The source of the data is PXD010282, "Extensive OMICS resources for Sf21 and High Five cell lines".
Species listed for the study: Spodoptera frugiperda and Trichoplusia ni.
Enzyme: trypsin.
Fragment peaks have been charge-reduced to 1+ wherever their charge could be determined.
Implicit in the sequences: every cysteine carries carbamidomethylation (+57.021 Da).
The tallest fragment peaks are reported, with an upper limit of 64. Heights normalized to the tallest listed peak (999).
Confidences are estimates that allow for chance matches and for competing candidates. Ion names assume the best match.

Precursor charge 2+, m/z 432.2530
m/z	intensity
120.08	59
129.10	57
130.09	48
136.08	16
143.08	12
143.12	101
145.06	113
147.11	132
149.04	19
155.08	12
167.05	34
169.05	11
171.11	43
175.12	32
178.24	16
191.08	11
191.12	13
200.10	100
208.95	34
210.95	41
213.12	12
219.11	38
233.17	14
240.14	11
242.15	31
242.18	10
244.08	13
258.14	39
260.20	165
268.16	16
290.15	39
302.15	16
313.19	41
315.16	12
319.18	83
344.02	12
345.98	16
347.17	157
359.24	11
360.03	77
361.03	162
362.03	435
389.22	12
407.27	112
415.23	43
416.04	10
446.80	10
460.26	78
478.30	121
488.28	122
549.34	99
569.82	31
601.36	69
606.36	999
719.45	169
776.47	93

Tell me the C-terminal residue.
Lysine (K).

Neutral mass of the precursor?
Taking the proton mass 1.00728 off the m/z and then multiplying by 2 gives 862.491 Da.

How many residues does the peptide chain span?
Residue count: 9.

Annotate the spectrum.
- y1, 147.11
- y2, 260.20
- y3, 407.27
- y4, 478.30
- y5, 549.34
- y6, 606.36
- y7, 719.45
- y8, 776.47
- b2, 145.06
- b3, 258.14
- b4, 315.16
- y1-H2O, 129.10
- y1-NH3, 130.09
- y2-H2O, 242.18
- b3-H2O, 240.14
- internal AA, 143.08
- internal GL-CO, 143.12
- internal GL, 171.11
- internal AF-CO, 191.12
- internal GAA, 200.10
- internal AF, 219.11
- internal LGA, 242.15
- internal AAF, 290.15
- internal LGAA, 313.19
- internal GAAF, 347.17
- F immonium, 120.08

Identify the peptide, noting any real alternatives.
SGLGAAFLK
How sure: confident

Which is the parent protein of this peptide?
Kelch-like protein diablo (LOC118261881, A0A9R0E2V5, Spodoptera frugiperda), residues 362 to 370; number of other genes with the same peptide: 2.

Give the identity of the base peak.
For m/z 606.36, the assignment is y6: the last 6 residues (GAAFLK), charge 1+.